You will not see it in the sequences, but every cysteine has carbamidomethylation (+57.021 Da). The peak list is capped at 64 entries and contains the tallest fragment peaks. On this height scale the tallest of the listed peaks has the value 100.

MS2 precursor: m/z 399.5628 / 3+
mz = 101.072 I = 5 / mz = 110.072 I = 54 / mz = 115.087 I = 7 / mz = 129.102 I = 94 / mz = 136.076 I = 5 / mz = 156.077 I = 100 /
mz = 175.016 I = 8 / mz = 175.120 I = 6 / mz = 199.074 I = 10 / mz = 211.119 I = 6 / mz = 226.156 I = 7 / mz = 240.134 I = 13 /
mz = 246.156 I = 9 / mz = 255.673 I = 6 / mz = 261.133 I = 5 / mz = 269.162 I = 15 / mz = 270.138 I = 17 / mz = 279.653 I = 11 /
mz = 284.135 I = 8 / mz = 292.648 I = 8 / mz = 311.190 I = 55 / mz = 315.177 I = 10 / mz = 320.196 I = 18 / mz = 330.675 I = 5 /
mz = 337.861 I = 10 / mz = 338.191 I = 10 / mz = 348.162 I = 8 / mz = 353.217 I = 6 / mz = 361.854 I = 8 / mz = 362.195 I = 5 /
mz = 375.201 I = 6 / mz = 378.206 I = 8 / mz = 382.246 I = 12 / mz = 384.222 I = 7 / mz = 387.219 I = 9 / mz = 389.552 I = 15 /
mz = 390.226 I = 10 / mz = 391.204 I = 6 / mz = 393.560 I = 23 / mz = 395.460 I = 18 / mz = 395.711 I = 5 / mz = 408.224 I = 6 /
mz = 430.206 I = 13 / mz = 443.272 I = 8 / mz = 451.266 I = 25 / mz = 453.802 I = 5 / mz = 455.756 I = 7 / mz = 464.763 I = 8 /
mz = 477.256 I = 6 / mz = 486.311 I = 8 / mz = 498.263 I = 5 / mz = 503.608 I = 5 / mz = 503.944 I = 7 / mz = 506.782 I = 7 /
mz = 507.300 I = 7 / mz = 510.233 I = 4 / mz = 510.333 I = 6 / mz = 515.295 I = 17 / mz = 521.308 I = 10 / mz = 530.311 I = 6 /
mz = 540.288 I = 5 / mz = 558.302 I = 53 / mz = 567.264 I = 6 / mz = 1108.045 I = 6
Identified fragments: 156.077: y1+ | 269.162: y2+ | 382.246: y3+ | 510.333: y4+ | 255.673: y4++ | 320.196: y5++ | 315.177: b3+ | 443.272: b4+ | 558.302: b5+ | 279.653: b5++ | 408.224: b7++ | 464.763: b8++ | 521.308: b9++ | 311.190: y5-H2O++ | 211.119: b2-NH3+ | 540.288: b5-H2O+ | 455.756: b8-H2O++ | 393.560: parent-H2O+++ | 110.072: imm. H
Best candidate: ARSKDEKILH
Match confidence: 99%
Runners-up: none in contention
Modifications: none
Chemical formula: C51H89N17O16
Precursor error: -0.6 ppm
Matched intensity: 47%
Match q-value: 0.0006
From protein: 2-oxoglutarate dehydrogenase complex component E1 (OGDH, Q02218)
Protein positions: 571-580
Protein's organism: Homo sapiens
Peptide ends: one end was not made by the enzyme
Order not fixed by the main ion series: A1-S3

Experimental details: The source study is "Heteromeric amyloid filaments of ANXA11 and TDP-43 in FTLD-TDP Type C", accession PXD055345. Taxonomy: Homo sapiens. Recorded for this sample: material: prefrontal cortex, sarkosyl-insoluble filament extract; clinical group: FTLD-TDP type C; extract: sarkosyl-insoluble, chymotrypsin digest; fraction: 5. Peptides were generated by digestion with chymotrypsin. Setup: Q Exactive Plus, HCD.